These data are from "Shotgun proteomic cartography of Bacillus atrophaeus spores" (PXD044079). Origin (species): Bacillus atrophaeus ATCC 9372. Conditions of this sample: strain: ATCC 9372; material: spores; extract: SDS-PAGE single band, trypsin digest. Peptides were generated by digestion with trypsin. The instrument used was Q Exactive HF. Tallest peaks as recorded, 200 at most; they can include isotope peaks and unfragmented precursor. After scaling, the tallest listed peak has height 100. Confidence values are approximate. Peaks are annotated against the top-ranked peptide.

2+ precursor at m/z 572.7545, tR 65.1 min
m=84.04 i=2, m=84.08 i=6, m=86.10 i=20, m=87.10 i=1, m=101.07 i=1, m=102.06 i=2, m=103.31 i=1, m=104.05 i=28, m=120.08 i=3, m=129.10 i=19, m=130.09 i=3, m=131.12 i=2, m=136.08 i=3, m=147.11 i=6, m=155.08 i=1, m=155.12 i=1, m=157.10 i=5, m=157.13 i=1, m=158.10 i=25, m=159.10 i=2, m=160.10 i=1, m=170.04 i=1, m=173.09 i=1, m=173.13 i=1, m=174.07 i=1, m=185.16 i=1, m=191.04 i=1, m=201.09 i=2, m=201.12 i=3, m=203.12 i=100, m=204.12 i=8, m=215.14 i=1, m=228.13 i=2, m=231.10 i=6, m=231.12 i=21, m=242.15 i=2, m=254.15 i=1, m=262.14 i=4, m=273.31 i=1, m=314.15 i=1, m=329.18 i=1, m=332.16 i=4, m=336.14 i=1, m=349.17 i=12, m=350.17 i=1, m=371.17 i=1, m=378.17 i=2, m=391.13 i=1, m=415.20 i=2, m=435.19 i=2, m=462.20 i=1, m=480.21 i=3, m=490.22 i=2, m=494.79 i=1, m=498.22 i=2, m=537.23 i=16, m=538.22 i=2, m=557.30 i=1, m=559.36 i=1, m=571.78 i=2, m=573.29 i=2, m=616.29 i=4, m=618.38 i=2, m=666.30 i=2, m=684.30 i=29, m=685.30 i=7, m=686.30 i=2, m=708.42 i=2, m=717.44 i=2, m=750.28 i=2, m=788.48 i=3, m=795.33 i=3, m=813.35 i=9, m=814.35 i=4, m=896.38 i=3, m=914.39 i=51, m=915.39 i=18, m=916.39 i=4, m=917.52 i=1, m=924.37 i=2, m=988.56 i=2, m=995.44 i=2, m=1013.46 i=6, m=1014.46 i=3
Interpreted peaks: 147.11 (y1 +K) | 262.14 (y2 +D) | 349.17 (y3 +S) | 480.21 (y4 +M) | 537.23 (y5 +G) | 684.30 (y6 +F) | 813.35 (y7 +E) | 914.39 (y8 +T) | 1013.46 (y9 +V) | 231.12 (b2 +MV) | 332.16 (b3 +T) | 129.10 (y1-H2O) | 130.09 (y1-NH3) | 462.20 (y4-H2O) | 666.30 (y6-H2O) | 795.33 (y7-H2O) | 896.38 (y8-H2O) | 995.44 (y9-H2O) | 498.22 (y9-H2O++) | 314.15 (b3-H2O) | 203.12 (a2) | 173.13 (int(VT-CO)) | 201.12 (int(VT)) | 231.10 (int(TE)) | 336.14 (int(FGM)) | 391.13 (int(GMSD)) | 435.19 (int(TEFG)) | 84.04 (immonium E-H2O) | 84.08 (immonium K-NH3) | 102.06 (immonium E) | 104.05 (immonium M) | 120.08 (immonium F) | 204.12 (a2 isotope) | 350.17 (y3 isotope) | 685.30 (y6 isotope) | 686.30 (y6 2nd isotope) | 814.35 (y7 isotope) | 915.39 (y8 isotope) | 916.39 (y8 2nd isotope) | 1014.46 (y9 isotope)
Matches:
1) MVTEFGMSDK: high, 99%
PTMs: none | Chemical formula: C48H77N11O17S2 | Monoisotopic mass: 1143.4940 Da | Precursor error: +0.4 ppm | Matched intensity: 77% | Backbone bonds with an ion: 9 of 9 | Source protein: ATP-dependent zinc metalloprotease FtsH (ftsH, A0ABN3ZFS3) | Protein's organism: Bacillus atrophaeus | Order taken from the database: none